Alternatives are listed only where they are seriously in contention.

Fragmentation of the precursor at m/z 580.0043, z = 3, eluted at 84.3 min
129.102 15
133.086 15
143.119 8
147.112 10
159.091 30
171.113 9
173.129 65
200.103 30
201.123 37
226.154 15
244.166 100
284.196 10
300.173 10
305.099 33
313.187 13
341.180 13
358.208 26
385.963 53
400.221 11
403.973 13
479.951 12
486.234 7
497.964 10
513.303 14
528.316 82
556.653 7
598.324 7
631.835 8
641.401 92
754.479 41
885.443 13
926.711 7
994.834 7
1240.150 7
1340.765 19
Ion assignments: 147.112 -> y1 +K, 244.166 -> y2 +P, 358.208 -> y3 +N, 528.316 -> y5 +GL, 641.401 -> y6 +L, 754.479 -> y7 +I, 201.123 -> b2 +TV, 400.221 -> b4 +AQ, 513.303 -> b5 +L, 885.443 -> b8 +WAD, 129.102 -> y1-H2O, 226.154 -> y2-H2O, 341.180 -> y3-NH3, 173.129 -> a2, 143.119 -> VA-CO internal, 171.113 -> VA internal, 200.103 -> AQ internal, 284.196 -> ILG internal, 300.173 -> LW internal, 313.187 -> AQL internal, 486.234 -> LWAD internal, 159.091 -> imm. W
Best candidate: TVAQLWADVILGLNPK
How sure: firm
Molecular formula: C81H132N20O22
Mass error: +4.9 ppm
Backbone bonds with an ion: 10 of 15
Source protein: Alpha-aminoadipate reductase (SMACR_01210, A0A8S8ZNX2)
Organism: Sordaria macrospora
Stretches of unproven order: T1-V2, A3-Q4, W6-D8, G12-L13

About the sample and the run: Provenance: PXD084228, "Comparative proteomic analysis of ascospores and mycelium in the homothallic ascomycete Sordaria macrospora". This sample is of Sordaria macrospora origin. Conditions of this sample: genotype: wild type; medium: SWG medium. The enzyme used for digestion was trypsin. Peptides were fragmented with HCD and the spectra were recorded on Q Exactive HF.